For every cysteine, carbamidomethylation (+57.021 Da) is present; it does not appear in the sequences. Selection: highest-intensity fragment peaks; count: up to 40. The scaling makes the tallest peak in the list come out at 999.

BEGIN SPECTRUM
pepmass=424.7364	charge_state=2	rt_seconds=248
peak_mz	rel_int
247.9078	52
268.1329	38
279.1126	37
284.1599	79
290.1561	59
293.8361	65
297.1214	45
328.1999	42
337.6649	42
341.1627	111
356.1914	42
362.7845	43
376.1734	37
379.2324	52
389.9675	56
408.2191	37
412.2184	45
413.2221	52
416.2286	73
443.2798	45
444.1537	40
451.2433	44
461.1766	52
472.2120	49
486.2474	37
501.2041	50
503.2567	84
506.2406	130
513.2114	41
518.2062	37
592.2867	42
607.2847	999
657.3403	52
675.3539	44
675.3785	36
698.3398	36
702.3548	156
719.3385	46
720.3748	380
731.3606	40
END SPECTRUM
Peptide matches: {"KITCQAK": 0.99}
Mods: only the fixed ones | Monoisotopic mass: 847.4586 Da | Precursor error: -0.4 ppm | Intensity explained: 55% | Bonds covered: 5 of 6 | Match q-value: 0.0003 | Source protein: Uncharacterized protein (CCNA_00425, A0A0H3C3P6) | Residues: 123-129 | Measured neutral mass: 847.458 Da | Residues whose order the peaks leave open: Q5-A6
Fragment ions: p-NH3²⁺ = 416.2286, int(TCQA) = 461.1766, b4-NH3 = 486.2474, b4 = 503.2567, y4 = 506.2406, y5 = 607.2847, b6 = 702.3548, y6 = 720.3748

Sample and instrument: Sampled organism(s): Caulobacter vibrioides NA1000. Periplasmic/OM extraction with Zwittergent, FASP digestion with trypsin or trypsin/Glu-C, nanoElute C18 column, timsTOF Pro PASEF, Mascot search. The peptides result from digestion with trypsin. What were the spectra measured on? timsTOF Pro.